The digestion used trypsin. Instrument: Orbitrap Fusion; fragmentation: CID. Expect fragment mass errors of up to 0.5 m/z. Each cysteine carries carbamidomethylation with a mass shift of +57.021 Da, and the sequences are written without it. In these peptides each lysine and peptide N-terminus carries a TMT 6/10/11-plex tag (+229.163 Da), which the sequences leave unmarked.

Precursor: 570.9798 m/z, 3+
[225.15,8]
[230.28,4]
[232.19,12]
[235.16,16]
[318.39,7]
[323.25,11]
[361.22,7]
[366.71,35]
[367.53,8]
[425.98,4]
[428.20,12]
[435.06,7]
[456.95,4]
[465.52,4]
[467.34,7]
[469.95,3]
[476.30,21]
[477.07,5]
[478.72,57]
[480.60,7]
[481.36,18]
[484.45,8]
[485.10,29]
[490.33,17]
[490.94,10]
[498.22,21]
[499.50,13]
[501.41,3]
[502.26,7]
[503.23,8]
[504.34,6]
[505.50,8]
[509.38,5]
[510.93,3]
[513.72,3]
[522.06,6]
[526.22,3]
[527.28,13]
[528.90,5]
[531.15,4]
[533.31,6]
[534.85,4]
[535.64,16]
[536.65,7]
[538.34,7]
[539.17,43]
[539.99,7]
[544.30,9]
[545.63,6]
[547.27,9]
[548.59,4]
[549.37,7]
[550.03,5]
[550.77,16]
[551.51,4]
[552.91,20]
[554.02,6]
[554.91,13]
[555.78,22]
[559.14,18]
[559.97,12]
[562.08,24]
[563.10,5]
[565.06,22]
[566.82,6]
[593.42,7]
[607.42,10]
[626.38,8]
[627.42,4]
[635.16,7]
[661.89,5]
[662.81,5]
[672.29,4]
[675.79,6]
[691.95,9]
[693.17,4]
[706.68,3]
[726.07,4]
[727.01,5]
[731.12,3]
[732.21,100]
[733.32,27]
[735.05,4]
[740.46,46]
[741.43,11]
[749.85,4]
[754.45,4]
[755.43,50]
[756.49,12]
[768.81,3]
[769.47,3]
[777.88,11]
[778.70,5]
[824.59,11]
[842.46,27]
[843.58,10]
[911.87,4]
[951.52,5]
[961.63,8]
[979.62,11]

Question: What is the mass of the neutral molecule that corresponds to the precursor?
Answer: Using (m/z − 1.00728) × 3, the mass is 1709.918 Da.

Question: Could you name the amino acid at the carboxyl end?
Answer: Arginine, symbol R.

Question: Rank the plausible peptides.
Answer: {"VVVVESHPHHEGR": 0.99}

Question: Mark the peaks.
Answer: 232.19 -> y2+; 361.22 -> y3+; 366.71 -> y6++; 428.20 -> b2+; 478.72 -> y8++; 481.36 -> b7-H2O++; 490.33 -> b7++; 498.22 -> y4+; 527.28 -> b3+; 539.17 -> b8++; 565.06 -> precursor-H2O+++; 607.42 -> b9++; 626.38 -> b4+; 627.42 -> b4+ isotope; 635.16 -> y5+; 675.79 -> b10++; 691.95 -> y12++; 732.21 -> y6+; 733.32 -> y6+ isotope; 740.46 -> b11++; 755.43 -> b5+; 756.49 -> b5+ isotope; 768.81 -> b12++; 842.46 -> b6+; 843.58 -> b6+ isotope; 979.62 -> b7+